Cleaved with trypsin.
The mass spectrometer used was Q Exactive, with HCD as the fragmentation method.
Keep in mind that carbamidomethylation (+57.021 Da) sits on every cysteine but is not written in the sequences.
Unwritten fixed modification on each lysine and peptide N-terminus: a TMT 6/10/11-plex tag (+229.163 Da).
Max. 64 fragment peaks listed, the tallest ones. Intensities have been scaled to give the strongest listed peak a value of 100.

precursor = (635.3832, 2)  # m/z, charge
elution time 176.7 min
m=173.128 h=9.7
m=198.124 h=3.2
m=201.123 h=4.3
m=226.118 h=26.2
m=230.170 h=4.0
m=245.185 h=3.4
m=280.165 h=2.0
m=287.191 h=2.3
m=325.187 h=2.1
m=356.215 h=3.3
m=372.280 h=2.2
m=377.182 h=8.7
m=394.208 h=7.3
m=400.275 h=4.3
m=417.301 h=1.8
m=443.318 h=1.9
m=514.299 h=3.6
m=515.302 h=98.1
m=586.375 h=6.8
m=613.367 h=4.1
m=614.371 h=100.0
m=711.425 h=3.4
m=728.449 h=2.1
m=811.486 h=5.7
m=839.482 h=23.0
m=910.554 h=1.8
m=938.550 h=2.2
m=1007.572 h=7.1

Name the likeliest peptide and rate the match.
  GLDVPQVSLI: near certain

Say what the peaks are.
614.371 -> b4 | 515.302 -> b3 | 226.118 -> internal-PQ | 839.482 -> b6 | 173.128 -> internal-SL-CO | 1007.572 -> b8-H2O | 586.375 -> a4 | 811.486 -> a6 | 400.275 -> b2 | 201.123 -> internal-SL | 230.170 -> tag ion | 245.185 -> y2 | 711.425 -> b5 | 198.124 -> internal-PQ-CO | 287.191 -> b1 | 938.550 -> b7 | 372.280 -> a2 | 325.187 -> internal-VPQ | 910.554 -> a7

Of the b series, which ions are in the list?
b1, b2, b3, b4, b5, b6 and b7.